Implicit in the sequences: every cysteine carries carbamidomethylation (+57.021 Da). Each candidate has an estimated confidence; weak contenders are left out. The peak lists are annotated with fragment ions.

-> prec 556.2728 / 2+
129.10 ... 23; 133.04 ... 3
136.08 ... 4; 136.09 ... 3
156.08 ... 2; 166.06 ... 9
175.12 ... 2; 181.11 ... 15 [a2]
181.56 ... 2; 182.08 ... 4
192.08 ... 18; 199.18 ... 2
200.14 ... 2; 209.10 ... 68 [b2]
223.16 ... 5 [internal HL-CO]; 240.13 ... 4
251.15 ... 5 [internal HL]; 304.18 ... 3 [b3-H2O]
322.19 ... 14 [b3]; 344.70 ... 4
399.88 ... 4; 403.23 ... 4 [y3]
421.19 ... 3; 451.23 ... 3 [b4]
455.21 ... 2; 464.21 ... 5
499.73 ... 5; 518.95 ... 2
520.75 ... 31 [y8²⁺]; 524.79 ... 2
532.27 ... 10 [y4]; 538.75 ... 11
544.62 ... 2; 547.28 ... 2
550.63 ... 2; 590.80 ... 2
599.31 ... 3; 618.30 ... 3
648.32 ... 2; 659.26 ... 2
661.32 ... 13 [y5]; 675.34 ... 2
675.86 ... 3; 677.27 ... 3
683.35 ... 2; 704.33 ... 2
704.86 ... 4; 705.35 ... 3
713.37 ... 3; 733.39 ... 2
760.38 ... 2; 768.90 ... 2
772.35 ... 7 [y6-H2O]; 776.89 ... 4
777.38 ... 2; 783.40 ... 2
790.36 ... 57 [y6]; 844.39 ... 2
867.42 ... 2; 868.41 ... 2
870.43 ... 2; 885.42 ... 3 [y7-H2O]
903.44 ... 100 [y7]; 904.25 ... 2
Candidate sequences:
1) AHLEEERDL	high, 99%
Mass error: +0.4 ppm
Matched intensity: 65%
Observed mass: 1110.531 Da
Order not fixed by the main ion series: R7-L9

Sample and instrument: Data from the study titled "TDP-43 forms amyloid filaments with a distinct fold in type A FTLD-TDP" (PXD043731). Material from Homo sapiens was analysed. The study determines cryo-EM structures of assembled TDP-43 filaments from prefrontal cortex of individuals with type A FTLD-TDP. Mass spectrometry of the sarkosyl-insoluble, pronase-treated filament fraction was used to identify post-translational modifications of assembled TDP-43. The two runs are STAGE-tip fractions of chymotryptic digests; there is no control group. Enzymatic digestion was performed using chymotrypsin. Acquired on Orbitrap Eclipse with HCD.